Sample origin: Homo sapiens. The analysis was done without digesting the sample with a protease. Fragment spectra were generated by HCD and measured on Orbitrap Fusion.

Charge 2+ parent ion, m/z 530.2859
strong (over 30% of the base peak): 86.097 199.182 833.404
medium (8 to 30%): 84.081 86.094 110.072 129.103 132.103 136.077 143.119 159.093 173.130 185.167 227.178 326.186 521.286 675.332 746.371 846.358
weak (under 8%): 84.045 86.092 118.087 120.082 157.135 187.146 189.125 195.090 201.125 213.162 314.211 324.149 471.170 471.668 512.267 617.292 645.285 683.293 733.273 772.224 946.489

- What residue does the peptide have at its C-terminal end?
  That is leucine or isoleucine (L/I).

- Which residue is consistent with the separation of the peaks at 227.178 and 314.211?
  The residue mass of serine (S) is 87.032, which matches the gap of 87.033.

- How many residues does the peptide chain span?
  The peptide has 9 residues.

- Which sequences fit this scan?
  LLSAYWHGL (prob. 0.99)

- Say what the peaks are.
  132.103 y1, 189.125 y2, 326.186 y3, 512.267 y4, 675.332 y5, 746.371 y6, 833.404 y7, 946.489 y8, 227.178 b2, 314.211 b3, 199.182 a2, 521.286 prec-H2O^2+, 173.130 LS-CO internal, 195.090 HG internal, 201.125 LS internal, 324.149 WH internal, 86.097 imm(L/I), 110.072 imm(H), 136.077 imm(Y), 159.093 imm(W)

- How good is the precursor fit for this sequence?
  Against the calculated m/z of 530.2847, the error is +2.2 ppm.

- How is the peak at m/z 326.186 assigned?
  The peak at m/z 326.186 comes from y3, that is, the last 3 residues (HGL), charge 1+.

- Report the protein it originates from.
  Membrane-bound acylglycerophosphatidylinositol O-acyltransferase MBOAT7 (MBOAT7, Q96N66), residues 350 to 358.